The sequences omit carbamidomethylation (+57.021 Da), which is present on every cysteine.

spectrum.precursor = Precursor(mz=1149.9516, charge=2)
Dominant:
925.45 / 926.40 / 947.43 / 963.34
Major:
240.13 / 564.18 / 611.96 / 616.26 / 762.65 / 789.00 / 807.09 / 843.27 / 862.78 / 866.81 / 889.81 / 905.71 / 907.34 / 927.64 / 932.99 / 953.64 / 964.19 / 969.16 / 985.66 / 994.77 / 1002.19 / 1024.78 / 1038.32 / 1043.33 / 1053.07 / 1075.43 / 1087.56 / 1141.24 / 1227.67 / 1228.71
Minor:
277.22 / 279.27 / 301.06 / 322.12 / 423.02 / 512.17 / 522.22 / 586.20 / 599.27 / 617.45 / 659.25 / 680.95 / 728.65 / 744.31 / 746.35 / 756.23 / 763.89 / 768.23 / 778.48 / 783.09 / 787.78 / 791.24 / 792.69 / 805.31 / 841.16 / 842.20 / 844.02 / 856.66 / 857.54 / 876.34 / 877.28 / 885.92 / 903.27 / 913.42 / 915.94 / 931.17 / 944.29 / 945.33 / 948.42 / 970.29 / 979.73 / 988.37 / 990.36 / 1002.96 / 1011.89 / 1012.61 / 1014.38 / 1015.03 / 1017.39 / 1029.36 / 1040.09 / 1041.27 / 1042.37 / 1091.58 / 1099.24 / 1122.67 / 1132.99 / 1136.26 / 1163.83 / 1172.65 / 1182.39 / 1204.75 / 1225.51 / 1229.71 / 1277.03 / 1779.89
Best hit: QDDSGSSSEESDSDGEAPAAVTSA 60%
Fragment assignments: 616.26 is y7, 1141.24 is precursor-18(2+), 1075.43 is y12, 876.34 is b9-17, 746.35 is b8-18, 659.25 is b7-18, 988.37 is y11

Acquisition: The sample material stems from Homo sapiens. Sample conditions: strain: HEK293 Flp-In T-REx; material: centrosome-nucleus complexes; extract: streptavidin pull-down (BioID). Digest: trypsin. Fragmentation by CID; spectra measured on Orbitrap Fusion. Low-resolution MS/MS; allow 0.5 m/z on fragment masses.